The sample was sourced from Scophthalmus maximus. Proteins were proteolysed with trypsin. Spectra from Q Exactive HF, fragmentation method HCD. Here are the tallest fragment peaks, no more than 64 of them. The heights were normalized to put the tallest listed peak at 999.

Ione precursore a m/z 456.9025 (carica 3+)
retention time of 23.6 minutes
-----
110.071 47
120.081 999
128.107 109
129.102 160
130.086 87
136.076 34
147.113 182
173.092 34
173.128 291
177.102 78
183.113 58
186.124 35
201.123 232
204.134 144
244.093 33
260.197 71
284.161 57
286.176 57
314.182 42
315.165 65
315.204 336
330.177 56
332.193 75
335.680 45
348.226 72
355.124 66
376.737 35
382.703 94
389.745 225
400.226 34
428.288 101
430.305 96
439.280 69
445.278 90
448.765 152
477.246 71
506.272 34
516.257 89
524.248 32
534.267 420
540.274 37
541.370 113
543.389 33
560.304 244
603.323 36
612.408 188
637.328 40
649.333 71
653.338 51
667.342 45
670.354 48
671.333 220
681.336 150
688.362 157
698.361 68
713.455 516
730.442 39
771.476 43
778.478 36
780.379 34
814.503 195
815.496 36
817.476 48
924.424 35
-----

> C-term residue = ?
The residue is lysine (K).

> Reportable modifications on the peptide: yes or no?
No.

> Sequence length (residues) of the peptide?
Residue count: 13.

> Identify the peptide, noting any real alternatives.
KGSGFGFQDLQGK (prob. 99%)

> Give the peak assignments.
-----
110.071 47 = ?
120.081 999 = Imm-F
128.107 109 = ?
129.102 160 = y1-18
130.086 87 = y1-17
136.076 34 = ?
147.113 182 = y1
173.092 34 = ?
173.128 291 = ?
177.102 78 = ?
183.113 58 = ?
186.124 35 = b2
201.123 232 = ?
204.134 144 = y2
244.093 33 = internal QD
260.197 71 = ?
284.161 57 = ?
286.176 57 = ?
314.182 42 = y3-18
315.165 65 = y3-17
315.204 336 = ?
330.177 56 = b4
332.193 75 = y3
335.680 45 = y6-18^2
348.226 72 = ?
355.124 66 = ?
376.737 35 = ?
382.703 94 = ?
389.745 225 = ?
400.226 34 = ?
428.288 101 = ?
430.305 96 = ?
439.280 69 = ?
445.278 90 = y4
448.765 152 = ?
477.246 71 = b5
506.272 34 = a6
516.257 89 = b6-18
524.248 32 = ?
534.267 420 = b6
540.274 37 = ?
541.370 113 = ?
543.389 33 = ?
560.304 244 = y5
603.323 36 = ?
612.408 188 = ?
637.328 40 = ?
649.333 71 = ?
653.338 51 = a7
667.342 45 = ?
670.354 48 = y6-18
671.333 220 = y6-17
681.336 150 = b7
688.362 157 = y6
698.361 68 = ?
713.455 516 = ?
730.442 39 = ?
771.476 43 = ?
778.478 36 = ?
780.379 34 = ?
814.503 195 = ?
815.496 36 = ?
817.476 48 = ?
924.424 35 = b9
-----

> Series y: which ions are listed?
y1, y2, y3, y4, y5 and y6.

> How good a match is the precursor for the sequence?
The deviation from the calculated m/z of 456.9017 is +1.7 ppm.

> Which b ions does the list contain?
b2, b4, b5, b6, b7 and b9.

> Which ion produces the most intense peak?
m/z 120.081 represents Imm-F, namely the immonium ion of phenylalanine.